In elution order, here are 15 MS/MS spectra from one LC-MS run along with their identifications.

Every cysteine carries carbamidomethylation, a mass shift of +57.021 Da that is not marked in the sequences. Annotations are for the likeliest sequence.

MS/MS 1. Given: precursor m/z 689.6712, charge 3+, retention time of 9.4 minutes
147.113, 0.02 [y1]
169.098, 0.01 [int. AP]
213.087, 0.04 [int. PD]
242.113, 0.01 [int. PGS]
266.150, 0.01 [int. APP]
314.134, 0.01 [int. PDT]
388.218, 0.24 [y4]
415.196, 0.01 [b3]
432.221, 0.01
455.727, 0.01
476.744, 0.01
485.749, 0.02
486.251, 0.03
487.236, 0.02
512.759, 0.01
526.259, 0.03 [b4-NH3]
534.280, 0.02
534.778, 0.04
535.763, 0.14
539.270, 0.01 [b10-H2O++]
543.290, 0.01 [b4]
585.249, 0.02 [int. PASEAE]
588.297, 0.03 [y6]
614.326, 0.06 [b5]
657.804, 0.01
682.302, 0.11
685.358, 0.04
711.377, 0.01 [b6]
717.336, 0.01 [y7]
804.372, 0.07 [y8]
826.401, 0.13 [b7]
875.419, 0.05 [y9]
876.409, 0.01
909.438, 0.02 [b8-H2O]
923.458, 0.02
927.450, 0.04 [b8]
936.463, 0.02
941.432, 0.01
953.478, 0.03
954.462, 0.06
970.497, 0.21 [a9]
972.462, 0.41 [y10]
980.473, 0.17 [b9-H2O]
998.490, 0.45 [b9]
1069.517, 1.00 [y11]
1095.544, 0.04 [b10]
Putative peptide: REEKAPDTAPPASEAEPGSK (99%)

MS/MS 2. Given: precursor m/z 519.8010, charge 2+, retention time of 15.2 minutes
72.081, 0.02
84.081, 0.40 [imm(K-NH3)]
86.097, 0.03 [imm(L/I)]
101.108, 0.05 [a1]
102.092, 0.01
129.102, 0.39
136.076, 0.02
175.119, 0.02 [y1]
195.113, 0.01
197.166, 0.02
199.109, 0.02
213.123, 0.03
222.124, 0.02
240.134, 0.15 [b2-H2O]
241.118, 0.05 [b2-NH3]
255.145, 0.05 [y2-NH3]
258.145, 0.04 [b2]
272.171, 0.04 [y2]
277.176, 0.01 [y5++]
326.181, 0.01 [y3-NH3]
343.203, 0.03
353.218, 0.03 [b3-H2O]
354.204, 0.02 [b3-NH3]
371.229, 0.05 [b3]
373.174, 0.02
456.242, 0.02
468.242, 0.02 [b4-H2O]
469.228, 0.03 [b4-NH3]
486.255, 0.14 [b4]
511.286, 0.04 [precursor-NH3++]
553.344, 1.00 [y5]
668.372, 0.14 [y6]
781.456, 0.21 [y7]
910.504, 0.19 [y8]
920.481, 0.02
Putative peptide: KEIDPIAPR (99%)

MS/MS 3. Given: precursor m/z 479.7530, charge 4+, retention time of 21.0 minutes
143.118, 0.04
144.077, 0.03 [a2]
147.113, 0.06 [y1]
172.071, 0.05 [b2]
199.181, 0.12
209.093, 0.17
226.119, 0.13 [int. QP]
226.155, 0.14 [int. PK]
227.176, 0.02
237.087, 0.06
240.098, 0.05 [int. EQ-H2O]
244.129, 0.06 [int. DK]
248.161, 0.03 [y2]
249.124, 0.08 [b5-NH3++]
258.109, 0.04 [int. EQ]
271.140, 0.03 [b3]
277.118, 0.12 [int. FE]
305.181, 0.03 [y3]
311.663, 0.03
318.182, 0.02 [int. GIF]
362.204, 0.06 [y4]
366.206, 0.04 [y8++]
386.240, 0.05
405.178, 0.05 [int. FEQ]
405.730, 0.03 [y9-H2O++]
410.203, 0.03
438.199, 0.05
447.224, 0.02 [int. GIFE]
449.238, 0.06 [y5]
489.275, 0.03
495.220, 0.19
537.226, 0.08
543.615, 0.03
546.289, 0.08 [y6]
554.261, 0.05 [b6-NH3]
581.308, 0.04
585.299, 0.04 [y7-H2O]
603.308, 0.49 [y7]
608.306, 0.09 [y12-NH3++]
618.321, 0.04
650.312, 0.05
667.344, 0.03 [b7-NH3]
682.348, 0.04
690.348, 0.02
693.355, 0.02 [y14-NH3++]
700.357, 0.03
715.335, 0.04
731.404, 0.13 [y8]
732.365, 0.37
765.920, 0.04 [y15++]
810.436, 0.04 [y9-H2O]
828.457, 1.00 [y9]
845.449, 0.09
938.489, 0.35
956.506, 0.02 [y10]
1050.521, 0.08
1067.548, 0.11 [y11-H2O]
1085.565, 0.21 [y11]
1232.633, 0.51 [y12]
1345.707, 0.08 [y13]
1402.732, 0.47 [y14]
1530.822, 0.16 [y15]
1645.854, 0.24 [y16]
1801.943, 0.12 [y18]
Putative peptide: NGVDKGIFEQPKGPSGGTK (99%)
Another precursor seems to contribute: ILNENSLR [z=2] - b2 227.18, y4 489.28, y5 618.32, y6 732.37, y7 845.45

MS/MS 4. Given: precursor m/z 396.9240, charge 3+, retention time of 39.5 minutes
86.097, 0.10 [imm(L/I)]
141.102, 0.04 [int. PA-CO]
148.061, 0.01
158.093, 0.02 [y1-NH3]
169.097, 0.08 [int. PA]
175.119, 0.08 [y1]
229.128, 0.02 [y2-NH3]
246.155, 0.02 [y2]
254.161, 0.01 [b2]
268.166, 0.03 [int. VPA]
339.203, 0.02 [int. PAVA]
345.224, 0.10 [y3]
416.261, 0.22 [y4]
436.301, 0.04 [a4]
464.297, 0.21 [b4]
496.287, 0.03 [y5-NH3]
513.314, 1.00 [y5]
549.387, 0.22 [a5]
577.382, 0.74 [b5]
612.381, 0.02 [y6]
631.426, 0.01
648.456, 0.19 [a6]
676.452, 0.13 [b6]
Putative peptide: RPPLLVPAVAR (99%)

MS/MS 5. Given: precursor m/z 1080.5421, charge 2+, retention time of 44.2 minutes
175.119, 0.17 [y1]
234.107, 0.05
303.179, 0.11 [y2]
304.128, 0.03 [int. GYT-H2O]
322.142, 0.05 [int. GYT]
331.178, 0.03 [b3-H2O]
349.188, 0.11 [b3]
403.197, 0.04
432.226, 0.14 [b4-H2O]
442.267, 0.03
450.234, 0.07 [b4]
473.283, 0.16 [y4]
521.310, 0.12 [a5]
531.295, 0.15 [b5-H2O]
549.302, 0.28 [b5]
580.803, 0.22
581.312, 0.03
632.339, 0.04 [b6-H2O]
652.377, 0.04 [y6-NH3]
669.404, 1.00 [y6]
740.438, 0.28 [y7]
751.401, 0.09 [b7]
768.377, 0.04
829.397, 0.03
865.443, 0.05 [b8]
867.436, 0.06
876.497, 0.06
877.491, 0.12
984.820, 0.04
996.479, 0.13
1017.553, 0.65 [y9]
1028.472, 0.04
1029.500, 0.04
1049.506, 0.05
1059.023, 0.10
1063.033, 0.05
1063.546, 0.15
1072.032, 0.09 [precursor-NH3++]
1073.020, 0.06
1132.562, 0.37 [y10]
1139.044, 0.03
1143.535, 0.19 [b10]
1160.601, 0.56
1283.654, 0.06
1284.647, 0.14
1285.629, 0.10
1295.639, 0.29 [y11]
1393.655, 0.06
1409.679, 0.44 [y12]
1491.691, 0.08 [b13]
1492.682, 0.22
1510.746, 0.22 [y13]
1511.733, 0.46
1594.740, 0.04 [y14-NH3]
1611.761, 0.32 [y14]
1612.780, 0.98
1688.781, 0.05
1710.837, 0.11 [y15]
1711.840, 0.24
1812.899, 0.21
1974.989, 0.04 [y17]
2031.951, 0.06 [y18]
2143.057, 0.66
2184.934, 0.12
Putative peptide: KGYTVTTNYDNYAPVGIQR (99%)

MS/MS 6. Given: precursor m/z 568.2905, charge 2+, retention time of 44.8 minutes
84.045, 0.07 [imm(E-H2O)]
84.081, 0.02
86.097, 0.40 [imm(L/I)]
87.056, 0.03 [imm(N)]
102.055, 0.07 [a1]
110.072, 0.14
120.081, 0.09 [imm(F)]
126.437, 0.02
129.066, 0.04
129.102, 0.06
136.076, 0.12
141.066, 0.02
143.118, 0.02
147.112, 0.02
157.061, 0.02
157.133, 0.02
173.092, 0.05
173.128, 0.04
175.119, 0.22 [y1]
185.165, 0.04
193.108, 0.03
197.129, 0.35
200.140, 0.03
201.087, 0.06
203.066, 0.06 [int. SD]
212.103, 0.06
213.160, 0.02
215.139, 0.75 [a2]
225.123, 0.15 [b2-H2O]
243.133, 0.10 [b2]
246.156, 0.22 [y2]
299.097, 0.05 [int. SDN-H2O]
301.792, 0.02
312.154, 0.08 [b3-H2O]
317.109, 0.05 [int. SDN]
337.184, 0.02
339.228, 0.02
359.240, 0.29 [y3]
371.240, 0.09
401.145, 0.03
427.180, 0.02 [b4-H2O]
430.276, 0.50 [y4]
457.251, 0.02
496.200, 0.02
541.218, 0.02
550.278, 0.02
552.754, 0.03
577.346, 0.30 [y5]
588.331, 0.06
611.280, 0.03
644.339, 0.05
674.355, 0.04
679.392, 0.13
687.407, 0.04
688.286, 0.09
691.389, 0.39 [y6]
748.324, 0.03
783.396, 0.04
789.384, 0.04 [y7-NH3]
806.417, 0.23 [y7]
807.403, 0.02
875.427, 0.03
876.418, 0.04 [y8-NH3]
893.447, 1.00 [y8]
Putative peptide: ELSDNFALAR (99%)

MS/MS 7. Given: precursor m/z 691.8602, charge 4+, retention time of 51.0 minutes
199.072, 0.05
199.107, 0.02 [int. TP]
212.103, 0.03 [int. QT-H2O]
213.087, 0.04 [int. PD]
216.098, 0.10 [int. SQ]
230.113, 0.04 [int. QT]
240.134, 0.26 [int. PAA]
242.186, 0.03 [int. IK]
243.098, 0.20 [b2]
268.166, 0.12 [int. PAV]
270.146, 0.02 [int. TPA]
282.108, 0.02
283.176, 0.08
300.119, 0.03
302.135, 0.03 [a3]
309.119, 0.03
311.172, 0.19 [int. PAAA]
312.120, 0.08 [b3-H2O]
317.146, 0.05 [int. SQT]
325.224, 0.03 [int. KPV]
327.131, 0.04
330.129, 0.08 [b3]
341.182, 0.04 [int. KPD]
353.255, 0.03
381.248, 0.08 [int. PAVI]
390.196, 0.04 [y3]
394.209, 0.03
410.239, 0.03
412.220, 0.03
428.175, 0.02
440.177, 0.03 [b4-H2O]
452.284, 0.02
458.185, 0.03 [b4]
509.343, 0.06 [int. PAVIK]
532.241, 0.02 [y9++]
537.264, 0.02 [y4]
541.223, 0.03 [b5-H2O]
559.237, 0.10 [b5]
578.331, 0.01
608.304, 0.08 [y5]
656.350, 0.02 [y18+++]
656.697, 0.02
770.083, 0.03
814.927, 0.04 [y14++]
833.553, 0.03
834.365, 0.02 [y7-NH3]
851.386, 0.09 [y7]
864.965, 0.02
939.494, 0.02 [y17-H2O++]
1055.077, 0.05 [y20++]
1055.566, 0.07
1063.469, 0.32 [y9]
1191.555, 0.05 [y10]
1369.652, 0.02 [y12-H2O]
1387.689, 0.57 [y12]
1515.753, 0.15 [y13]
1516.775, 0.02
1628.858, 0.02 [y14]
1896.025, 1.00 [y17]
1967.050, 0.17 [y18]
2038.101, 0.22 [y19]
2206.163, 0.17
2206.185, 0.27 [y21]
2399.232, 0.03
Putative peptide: (+42.01)-AESQTPAAAPAVIKPVKPDQDAFNEK (99%)

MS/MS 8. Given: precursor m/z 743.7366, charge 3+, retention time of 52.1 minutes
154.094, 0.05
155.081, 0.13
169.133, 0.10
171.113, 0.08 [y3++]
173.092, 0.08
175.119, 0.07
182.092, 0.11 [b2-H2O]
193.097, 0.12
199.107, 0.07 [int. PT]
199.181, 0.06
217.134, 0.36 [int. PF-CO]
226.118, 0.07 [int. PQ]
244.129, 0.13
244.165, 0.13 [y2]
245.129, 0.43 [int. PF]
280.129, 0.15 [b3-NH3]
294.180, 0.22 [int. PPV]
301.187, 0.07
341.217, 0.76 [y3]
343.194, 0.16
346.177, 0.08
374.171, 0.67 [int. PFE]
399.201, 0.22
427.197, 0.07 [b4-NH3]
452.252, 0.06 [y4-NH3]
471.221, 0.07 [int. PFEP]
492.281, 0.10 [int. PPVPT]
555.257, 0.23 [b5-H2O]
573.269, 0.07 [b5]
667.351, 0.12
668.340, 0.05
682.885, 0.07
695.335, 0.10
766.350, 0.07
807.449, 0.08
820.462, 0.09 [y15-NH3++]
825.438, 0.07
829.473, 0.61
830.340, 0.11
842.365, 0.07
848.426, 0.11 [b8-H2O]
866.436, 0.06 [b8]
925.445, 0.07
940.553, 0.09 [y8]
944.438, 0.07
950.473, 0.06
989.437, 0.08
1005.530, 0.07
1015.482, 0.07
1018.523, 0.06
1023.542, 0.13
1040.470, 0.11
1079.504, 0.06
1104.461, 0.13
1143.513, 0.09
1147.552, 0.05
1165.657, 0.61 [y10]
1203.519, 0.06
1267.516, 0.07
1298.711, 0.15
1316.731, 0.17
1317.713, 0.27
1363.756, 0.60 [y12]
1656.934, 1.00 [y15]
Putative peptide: QAPFEPPVPTPQTELKQPPK (90%)

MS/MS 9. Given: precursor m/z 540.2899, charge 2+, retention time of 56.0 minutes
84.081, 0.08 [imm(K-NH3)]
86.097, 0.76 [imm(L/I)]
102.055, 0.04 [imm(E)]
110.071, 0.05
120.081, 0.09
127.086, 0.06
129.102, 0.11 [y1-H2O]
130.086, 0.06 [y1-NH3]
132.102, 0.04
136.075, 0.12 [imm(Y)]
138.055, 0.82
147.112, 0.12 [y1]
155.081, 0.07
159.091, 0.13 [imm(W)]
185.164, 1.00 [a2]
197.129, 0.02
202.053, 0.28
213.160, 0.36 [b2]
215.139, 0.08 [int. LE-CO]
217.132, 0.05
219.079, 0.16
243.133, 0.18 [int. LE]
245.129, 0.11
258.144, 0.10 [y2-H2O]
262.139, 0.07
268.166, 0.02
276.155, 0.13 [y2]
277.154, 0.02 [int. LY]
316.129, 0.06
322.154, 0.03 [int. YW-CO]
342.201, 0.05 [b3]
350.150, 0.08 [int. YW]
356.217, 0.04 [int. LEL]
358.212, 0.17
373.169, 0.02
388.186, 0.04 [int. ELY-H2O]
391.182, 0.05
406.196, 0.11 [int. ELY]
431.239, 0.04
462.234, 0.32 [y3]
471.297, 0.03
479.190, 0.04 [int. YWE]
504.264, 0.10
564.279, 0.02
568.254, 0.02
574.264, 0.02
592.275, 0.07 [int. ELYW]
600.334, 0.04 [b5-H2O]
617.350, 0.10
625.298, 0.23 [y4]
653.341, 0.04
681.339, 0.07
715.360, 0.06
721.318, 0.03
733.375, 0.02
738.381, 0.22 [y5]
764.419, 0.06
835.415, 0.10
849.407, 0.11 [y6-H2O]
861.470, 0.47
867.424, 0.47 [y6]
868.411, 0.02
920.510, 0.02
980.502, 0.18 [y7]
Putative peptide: VLELYWEK (99%)
Another precursor seems to contribute: AM(+15.99)PFLLEDK [z=2] - b2 219.08, y2 262.14, b3 316.13, y3 391.18, y4 504.26, y5 617.35, y6 764.42, y7 861.47

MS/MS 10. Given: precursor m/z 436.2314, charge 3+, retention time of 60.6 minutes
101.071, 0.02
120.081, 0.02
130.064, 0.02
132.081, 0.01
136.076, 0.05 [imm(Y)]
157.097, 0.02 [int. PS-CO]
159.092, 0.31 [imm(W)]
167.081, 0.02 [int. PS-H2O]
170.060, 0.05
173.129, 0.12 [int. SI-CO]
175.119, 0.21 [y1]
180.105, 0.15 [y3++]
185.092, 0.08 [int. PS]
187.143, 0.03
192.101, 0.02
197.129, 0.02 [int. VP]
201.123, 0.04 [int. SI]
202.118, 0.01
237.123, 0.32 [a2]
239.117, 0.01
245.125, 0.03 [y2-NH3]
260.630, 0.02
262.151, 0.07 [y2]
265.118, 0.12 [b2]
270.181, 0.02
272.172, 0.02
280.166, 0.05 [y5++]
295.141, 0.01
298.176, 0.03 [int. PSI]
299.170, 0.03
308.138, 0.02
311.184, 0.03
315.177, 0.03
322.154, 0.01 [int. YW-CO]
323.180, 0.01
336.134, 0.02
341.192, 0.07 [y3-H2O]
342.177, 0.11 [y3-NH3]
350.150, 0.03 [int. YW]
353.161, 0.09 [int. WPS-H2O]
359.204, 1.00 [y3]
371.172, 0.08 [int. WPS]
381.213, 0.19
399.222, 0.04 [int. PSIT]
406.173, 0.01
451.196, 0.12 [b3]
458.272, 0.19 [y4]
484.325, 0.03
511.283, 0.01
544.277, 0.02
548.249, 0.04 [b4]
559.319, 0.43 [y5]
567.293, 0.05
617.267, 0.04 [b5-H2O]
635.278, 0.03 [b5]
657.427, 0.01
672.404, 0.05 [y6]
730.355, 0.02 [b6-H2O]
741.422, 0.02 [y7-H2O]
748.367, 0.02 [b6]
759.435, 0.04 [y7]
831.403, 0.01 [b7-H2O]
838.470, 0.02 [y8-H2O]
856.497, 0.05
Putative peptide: TYWPSITVPSR (99%)

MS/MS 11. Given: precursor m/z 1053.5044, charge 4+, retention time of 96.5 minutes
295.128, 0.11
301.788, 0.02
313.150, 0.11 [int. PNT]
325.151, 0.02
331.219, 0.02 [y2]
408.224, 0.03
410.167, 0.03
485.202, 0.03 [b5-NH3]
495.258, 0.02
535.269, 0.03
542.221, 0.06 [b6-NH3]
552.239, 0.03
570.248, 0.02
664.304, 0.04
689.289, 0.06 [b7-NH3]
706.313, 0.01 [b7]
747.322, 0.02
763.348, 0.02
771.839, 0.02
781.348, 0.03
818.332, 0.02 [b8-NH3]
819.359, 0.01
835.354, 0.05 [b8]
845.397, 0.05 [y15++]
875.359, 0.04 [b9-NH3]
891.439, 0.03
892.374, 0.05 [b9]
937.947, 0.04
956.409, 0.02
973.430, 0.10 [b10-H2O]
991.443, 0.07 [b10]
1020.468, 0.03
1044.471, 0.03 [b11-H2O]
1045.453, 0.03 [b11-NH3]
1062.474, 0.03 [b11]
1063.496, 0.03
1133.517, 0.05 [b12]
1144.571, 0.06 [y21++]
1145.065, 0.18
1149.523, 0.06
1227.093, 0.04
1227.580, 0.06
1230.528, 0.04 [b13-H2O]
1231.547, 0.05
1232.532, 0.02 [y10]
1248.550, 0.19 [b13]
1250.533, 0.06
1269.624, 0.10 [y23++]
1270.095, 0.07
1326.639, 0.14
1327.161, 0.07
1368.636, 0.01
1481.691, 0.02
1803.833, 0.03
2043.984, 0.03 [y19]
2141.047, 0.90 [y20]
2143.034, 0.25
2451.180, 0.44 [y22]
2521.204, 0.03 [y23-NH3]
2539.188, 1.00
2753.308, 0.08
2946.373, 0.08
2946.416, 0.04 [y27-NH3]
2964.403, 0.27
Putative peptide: QTSGQGFEGVAADPNTLSYFPAVAIAEASVEEEGQEAERR (90%)

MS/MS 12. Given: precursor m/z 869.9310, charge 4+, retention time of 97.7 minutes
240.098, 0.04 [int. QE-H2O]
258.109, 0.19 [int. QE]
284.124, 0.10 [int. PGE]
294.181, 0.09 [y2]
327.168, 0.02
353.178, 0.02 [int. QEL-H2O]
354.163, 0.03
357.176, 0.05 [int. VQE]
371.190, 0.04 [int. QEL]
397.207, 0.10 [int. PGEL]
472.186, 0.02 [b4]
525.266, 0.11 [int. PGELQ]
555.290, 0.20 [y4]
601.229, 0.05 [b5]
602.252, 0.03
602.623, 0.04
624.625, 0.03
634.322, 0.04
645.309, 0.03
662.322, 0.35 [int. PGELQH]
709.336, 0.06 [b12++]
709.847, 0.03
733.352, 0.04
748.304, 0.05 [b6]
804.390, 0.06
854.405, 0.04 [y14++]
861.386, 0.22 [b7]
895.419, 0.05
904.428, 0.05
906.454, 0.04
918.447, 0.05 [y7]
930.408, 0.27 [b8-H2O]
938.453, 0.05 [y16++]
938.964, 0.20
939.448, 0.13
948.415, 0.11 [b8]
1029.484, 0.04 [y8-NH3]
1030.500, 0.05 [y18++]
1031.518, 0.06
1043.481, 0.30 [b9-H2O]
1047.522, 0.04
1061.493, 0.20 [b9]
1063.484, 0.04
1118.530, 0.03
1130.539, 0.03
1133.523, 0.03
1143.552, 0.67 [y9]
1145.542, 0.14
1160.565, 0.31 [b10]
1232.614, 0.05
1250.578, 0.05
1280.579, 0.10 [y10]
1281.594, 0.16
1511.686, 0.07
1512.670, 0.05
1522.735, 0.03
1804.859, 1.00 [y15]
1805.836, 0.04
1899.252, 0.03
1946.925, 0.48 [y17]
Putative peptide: GNHYEFLSLVQELAAPGELQHPQTFDFNFK (99%)

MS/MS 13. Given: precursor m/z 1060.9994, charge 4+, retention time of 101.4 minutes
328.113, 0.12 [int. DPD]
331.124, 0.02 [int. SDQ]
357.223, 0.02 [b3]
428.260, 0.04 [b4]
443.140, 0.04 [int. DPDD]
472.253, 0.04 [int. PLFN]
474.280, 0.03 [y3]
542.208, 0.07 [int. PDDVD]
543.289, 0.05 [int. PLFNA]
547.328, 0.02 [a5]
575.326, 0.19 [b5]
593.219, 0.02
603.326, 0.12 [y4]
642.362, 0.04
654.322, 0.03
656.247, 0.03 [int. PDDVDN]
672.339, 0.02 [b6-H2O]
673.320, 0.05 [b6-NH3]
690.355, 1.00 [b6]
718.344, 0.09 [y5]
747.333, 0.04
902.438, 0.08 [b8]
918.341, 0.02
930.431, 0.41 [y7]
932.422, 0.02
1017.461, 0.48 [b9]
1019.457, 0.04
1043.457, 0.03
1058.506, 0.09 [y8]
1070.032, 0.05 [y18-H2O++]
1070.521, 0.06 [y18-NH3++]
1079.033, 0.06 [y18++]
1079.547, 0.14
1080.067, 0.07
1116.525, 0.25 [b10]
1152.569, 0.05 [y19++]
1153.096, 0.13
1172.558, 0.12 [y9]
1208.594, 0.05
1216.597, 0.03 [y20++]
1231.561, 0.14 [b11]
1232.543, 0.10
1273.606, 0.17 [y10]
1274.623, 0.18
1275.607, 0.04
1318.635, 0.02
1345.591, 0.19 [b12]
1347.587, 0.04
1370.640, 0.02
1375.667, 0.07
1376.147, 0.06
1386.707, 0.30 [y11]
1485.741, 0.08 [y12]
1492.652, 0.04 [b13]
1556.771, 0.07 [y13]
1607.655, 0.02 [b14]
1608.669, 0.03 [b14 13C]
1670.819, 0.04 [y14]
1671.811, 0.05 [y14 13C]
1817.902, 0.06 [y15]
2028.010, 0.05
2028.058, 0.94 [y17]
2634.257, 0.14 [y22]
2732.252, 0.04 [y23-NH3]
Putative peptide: RLSAFDPDDVDNFDSDQFEPLFNAVLTNKPDDEIWR (99%)

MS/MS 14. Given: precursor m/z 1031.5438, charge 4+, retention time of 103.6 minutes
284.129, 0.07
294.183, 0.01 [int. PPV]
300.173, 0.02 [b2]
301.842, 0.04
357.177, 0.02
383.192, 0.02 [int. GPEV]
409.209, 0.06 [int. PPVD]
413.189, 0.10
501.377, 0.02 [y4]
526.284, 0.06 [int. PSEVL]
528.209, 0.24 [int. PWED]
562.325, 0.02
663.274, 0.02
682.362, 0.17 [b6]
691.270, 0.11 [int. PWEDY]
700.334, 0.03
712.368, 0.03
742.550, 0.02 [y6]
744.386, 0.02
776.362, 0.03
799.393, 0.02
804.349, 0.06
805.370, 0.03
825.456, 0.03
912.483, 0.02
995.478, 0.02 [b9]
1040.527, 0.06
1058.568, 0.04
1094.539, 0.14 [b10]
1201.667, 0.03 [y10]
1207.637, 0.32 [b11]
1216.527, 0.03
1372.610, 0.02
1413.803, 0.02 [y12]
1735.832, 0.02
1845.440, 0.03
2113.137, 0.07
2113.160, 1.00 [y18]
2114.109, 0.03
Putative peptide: WIGPEVPSEVLPWEDYIPPVDYQVIDDNDIKLLKK (90%)

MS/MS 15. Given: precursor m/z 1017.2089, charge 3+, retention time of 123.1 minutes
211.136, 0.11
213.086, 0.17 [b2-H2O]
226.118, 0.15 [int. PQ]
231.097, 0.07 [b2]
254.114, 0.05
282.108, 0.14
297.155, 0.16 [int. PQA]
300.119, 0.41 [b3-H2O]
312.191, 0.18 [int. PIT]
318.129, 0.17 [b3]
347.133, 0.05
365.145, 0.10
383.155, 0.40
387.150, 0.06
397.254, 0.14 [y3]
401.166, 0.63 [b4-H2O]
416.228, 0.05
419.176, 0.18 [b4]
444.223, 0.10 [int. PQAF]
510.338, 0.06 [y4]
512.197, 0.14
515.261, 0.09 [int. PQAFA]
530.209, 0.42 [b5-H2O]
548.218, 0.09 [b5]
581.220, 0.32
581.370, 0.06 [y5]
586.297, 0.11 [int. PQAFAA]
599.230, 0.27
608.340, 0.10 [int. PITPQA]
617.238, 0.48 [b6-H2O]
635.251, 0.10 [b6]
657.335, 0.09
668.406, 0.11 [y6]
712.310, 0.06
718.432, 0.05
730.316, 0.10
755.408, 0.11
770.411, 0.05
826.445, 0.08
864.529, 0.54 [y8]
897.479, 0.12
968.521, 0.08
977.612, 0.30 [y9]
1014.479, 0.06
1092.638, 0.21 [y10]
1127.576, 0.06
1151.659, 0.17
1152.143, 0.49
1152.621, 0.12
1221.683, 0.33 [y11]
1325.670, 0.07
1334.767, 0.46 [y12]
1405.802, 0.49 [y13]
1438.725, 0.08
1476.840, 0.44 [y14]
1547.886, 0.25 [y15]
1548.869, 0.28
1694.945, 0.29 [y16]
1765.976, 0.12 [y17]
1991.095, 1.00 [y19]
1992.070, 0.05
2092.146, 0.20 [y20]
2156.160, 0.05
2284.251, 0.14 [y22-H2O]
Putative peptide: (+42.01)-STSTESLPITPQAFAAALEDLPVSALHLK (99%)

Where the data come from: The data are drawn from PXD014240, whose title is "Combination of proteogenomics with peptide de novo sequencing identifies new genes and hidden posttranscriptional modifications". The origin of the sample is Sordaria macrospora. Sample conditions: strain: R19027 (wild type); genotype: wild type; genome: PRJNA391581; material: mycelium; time: 7 days; medium: BMM liquid medium; method: trypsin digestion, pH 8. Proteins were proteolysed with trypsin.